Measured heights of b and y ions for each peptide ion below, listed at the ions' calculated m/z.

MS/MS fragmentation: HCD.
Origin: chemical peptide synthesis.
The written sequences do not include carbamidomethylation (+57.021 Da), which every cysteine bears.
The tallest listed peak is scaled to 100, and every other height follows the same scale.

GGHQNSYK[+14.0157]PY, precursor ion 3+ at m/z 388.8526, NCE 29
115.05 2 b2
182.08 12 y1
252.11 20 b3
279.13 54 y2
291.12 5 b6(2+)
292.66 3 y4(2+)
336.17 5 y5(2+)
380.17 27 b4
421.24 100 y3
492.24 1 b9(2+)
494.21 15 b5
581.24 6 b6
584.31 52 y4
671.34 20 y5
913.44 1 y7

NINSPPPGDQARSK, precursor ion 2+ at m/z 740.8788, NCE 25
147.11 4 y1
228.13 37 b2
234.14 3 y2
342.18 15 b3
390.25 3 y3
429.21 43 b4
461.28 2 y4
478.25 4 y9(2+)
526.26 4 b5
526.78 95 y10(2+)
570.29 13 y11(2+)
589.34 20 y5
623.31 2 b6
627.32 56 y12(2+)
683.86 8 y13(2+)
858.44 13 y8
892.42 8 b9
955.50 34 y9
1020.47 2 b10
1052.55 100 y10
1091.51 2 b11
1139.58 27 y11
1253.62 21 y12

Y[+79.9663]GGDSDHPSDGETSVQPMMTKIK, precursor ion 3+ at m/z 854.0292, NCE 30
147.11 5 y1
260.20 2 y2
301.06 4 b2
388.29 6 y3
424.74 15 y7(2+)
473.11 4 b4
488.77 1 y8(2+)
489.34 8 y4
538.30 2 y9(2+)
581.82 2 y10(2+)
620.38 8 y5
632.34 2 y11(2+)
649.20 11 b12(2+)
699.73 7 b13(2+)
743.24 3 b14(2+)
751.42 7 y6
812.22 15 b7
848.47 100 y7
874.93 4 y16(2+)
976.53 14 y8
1075.60 5 y9
1111.34 9 b10
1162.63 6 y10
1168.36 3 b11
1263.68 3 y11
1297.40 12 b12
1398.45 3 b13
1485.48 2 b14
1584.55 2 b15

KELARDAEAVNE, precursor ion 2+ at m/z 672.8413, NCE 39
148.06 32 y1
258.14 9 b2
262.10 67 y2
357.20 2 b6(2+)
361.17 4 y3
371.23 5 b3
392.72 6 b7(2+)
442.27 4 b4
457.24 35 b8(2+)
492.76 71 b9(2+)
542.29 17 b10(2+)
598.37 9 b5
599.31 2 b11(2+)
713.39 15 b6
784.43 9 b7
913.47 62 b8
974.45 7 y9
984.51 100 b9
1083.58 34 b10
1087.54 21 y10
1197.62 6 b11
1216.58 12 y11

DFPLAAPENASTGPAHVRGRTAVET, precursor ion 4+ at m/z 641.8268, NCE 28
120.07 12 y1
263.10 20 b2
360.16 7 b3
431.91 2 y12(3+)
450.91 4 y13(3+)
473.24 5 b4
484.60 6 y14(3+)
513.61 8 y15(3+)
537.29 8 y16(3+)
544.28 7 b5
575.30 9 y17(3+)
615.31 10 b6
647.35 29 y12(2+)
650.66 47 y19(3+)
674.34 21 y20(3+)
675.87 66 y13(2+)
676.36 42 y6
698.02 4 y21(3+)
726.39 78 y14(2+)
768.07 61 y23(3+)
769.91 100 y15(2+)
805.42 28 y16(2+)
862.45 19 y17(2+)
926.97 6 y18(2+)
975.49 39 y19(2+)
1011.01 9 y20(2+)
1046.53 14 y21(2+)

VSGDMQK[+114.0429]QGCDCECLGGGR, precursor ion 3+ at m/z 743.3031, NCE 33
175.12 9 y1
187.11 26 b2
232.14 5 y2
289.16 18 y3
346.18 100 y4
359.16 16 b4
454.69 5 y8(2+)
459.27 39 y5
490.20 5 b5
618.26 8 b6
619.30 81 y6
748.34 47 y7
805.83 20 y13(2+)
860.39 8 b7
908.37 54 y8
1021.40 6 y17(2+)
1023.40 52 y9
1064.92 11 y18(2+)
1183.43 15 y10
1240.45 94 y11
1368.51 35 y12
1610.65 8 y13

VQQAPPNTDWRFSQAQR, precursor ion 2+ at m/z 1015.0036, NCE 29
539.78 50 y8(2+)
801.89 50 y13(2+)
951.45 25 b9
1078.55 100 y8

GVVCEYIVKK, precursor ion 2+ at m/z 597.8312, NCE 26
147.11 13 y1
157.10 21 b2
256.17 10 b3
275.21 14 y2
374.28 12 y3
416.20 6 b4
470.25 32 y7(2+)
487.36 6 y4
519.79 100 y8(2+)
545.24 2 b5
569.32 13 y9(2+)
650.42 14 y5
708.30 5 b6
779.47 25 y6
821.39 8 b7
920.45 6 b8
939.50 74 y7
1038.57 42 y8

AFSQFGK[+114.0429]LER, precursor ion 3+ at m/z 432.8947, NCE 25
175.12 14 y1
209.13 1 y3(2+)
219.11 30 b2
304.16 19 y2
306.14 4 b3
330.20 8 y4(2+)
358.71 8 y5(2+)
417.25 36 y3
432.24 31 y6(2+)
434.20 2 b4
496.27 8 y7(2+)
539.79 80 y8(2+)
613.32 25 y9(2+)
659.38 11 y4
716.40 59 y5
863.47 100 y6
991.53 3 y7
1078.56 2 y8

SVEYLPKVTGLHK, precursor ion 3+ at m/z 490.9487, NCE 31
147.11 16 y1
187.11 42 b2
284.17 9 y2
316.15 6 b3
391.75 4 y7(2+)
397.26 1 y3
409.23 1 b7(2+)
440.27 64 y8(2+)
454.28 4 y4
479.21 1 b4
496.82 21 y9(2+)
555.32 12 y5
578.35 22 y10(2+)
642.87 100 y11(2+)
654.39 13 y6
692.40 5 y12(2+)
782.49 5 y7
879.54 53 y8
992.63 3 y9